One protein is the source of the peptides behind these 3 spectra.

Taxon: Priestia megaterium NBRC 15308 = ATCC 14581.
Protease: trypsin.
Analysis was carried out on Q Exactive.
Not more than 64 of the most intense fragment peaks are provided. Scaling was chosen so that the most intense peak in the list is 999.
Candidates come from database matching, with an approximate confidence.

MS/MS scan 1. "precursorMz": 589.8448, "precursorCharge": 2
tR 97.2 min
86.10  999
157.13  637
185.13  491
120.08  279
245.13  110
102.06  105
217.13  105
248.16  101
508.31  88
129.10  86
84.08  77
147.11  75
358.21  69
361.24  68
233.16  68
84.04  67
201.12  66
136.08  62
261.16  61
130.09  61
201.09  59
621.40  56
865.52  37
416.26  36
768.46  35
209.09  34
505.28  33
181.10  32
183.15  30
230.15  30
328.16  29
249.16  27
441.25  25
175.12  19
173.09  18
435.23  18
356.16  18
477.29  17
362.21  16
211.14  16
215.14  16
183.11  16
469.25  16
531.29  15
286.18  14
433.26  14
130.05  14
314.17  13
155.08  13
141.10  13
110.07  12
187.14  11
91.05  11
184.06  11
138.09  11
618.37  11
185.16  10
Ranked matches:
1. LAEPFLFLTK, probability 0.99
Matched peaks: Imm-E-H2O 84.04; Imm-K-NH3 84.08; Imm-L/I 86.10; Imm-E 102.06; Imm-F 120.08; y1-H2O 129.10; y1-NH3 130.09; y1 147.11; a2 157.13; int(AE-CO) 173.09; b2 185.13; int(LT-CO) 187.14; int(AE) 201.09; int(LT) 215.14; int(PF-CO) 217.13; y2-H2O 230.15; int(FL-CO) 233.16; int(PF) 245.13; y2 248.16; int(FL) 261.16; a3 286.18; b3 314.17; int(PFL) 358.21; y3 361.24; int(FLT) 362.21; y7 2+ 433.26; int(PFLF) 505.28; y4 508.31; int(PFLFL) 618.37; y5 621.40; y6 768.46; y7 865.52

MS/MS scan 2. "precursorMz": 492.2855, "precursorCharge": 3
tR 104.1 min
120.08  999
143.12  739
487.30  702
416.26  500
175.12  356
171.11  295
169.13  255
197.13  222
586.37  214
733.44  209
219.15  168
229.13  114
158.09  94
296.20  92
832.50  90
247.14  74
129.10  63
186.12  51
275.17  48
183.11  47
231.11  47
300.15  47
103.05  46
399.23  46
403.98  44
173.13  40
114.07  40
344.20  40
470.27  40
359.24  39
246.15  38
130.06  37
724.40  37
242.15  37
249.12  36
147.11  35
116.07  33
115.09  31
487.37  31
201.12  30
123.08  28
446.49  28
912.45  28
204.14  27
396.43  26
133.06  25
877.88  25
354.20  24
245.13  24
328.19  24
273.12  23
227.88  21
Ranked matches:
1. GLEFPVVFVAGLAR, probability 0.99
Matched peaks: Imm-F 120.08; a2 143.12; y1-NH3 158.09; int(PV-CO) 169.13; b2 171.11; y1 175.12; int(PV) 197.13; int(VF-CO) 219.15; y2-NH3 229.13; int(AGL) 242.15; int(FP) 245.13; y2 246.15; int(VF) 247.14; int(PVV) 296.20; b3 300.15; int(FPV) 344.20; y3 359.24; y4-NH3 399.23; y4 416.26; y5-NH3 470.27; y5 487.30; y6 586.37; b7-H2O 724.40; y7 733.44; y8 832.50

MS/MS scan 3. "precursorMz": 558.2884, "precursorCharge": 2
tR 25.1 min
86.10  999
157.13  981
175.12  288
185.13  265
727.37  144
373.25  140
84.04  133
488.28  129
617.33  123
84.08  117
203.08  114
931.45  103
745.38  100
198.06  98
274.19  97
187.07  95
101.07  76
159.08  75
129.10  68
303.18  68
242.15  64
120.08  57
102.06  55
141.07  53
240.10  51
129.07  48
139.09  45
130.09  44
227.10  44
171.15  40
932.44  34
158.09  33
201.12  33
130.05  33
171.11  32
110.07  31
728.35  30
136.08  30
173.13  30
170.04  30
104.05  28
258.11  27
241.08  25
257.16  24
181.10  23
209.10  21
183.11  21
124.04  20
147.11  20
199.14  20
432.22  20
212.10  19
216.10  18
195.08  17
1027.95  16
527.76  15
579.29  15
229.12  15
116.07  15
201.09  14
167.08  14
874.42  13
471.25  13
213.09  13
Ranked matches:
1. ALGEQEDVVR, probability 0.99
Matched peaks: Imm-E-H2O 84.04; Imm-L/I 86.10; Imm-Q 101.07; Imm-E 102.06; a2 157.13; y1-NH3 158.09; int(GE-CO) 159.08; int(LG) 171.11; int(VV-CO) 171.15; y1 175.12; b2 185.13; int(GE) 187.07; int(VV) 199.14; int(EQ-H2O) 240.10; b3 242.15; y2-NH3 257.16; int(EQ) 258.11; y2 274.19; y3 373.25; y4-NH3 471.25; y4 488.28; y5 617.33; y6-H2O 727.37; y6-NH3 728.35; y6 745.38; y8 931.45

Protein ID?
ATP-dependent helicase/nuclease subunit A (addA, A0A0B6APM8).

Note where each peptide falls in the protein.
LAEPFLFLTK (452-461), ALGEQEDVVR (793-802), GLEFPVVFVAGLAR (811-824).

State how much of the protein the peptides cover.
Residues covered: 34; residues in the protein: 1245; coverage: 3%.